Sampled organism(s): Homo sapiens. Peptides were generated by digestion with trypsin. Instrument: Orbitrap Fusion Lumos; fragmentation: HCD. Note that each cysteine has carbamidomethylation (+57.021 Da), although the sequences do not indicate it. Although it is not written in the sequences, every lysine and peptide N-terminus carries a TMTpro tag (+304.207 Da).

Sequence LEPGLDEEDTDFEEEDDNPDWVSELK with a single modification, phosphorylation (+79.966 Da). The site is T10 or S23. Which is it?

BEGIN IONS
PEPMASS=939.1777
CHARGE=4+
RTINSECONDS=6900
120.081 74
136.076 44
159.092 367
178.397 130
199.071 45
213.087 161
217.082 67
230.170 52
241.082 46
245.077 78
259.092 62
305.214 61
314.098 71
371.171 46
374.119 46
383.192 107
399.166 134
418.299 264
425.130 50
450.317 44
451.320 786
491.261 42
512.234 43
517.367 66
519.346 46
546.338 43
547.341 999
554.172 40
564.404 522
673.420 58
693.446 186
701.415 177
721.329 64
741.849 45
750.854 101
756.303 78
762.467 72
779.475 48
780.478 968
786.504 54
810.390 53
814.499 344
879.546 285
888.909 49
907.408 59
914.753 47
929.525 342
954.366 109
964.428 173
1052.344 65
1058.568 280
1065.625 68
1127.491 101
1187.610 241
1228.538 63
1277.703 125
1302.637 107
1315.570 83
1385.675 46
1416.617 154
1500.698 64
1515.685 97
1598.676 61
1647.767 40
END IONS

Agreement with y4 at 780.478, y5 at 879.546 and y8 at 1277.703 is found for T10 but not for S23. The modified residue is T10: LEPGLDEEDT(ph)DFEEEDDNPDWVSELK.

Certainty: very strong, 99%
What each peak is: y1 451.320, y2 564.404, y3 693.446, y4 780.478, y5 879.546, y6 1065.625, y8 1277.703, b1 418.299, b2 547.341, b4 701.415, b5 814.499, b6 929.525, b7 1058.568, b8 1187.610, b9 1302.637, b11 1598.676, y4-H2O 762.467, b10-H3PO4 1385.675, b11-H3PO4 1500.698, b12-H3PO4 1647.767, a2 519.346, a4 673.420, a5 786.504, internal SE-H2O 199.071, internal PD 213.087, internal SE 217.082, internal EE-H2O 241.082, internal DE 245.077, internal EE 259.092, internal DEE 374.119, internal PGLD 383.192, internal PDW 399.166, internal PGLDE 512.234, imm(F) 120.081, imm(W) 159.092, whole tag 305.214